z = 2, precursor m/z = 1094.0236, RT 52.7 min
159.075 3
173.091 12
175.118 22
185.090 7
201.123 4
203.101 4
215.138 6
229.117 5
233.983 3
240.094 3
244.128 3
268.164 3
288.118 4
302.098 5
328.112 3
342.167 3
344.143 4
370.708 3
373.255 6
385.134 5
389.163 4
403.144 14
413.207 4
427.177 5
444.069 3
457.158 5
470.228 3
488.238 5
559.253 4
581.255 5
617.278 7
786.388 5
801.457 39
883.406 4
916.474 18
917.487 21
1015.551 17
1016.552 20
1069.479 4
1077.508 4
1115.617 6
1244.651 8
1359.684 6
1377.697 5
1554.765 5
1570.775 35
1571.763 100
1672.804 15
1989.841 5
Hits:
1. TADDLTPDDEVVDGSGNIVVR (confidence 90%)
Chemical formula: C90H147N25O38
Precursor mass error: -0.6 ppm
Share of listed intensity explained: 45%
Bond coverage: 9 of 20
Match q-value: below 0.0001
Protein's organism: Phaeodactylum tricornutum
Neutral mass: 2186.033 Da
Interpreted peaks:
y8+ 801.457
y15+ 1570.775
y1+ 175.118
y10+ 13C 1016.552
y9+ 916.474
y10+ 1015.551
b4+ 403.144
b2+ 173.091
b6+ 617.278
y3+ 373.255
int PDDE 457.158
b4-H2O+ 385.134
int ADD 302.098
b3+ 288.118
int DDL 344.143
int PDD 328.112

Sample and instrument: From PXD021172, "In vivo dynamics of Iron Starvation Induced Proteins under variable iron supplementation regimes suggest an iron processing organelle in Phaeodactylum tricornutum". Species sampled: Phaeodactylum tricornutum. The sample: material: cells. For digestion, trypsin was used. Which instrument? Q Exactive Plus.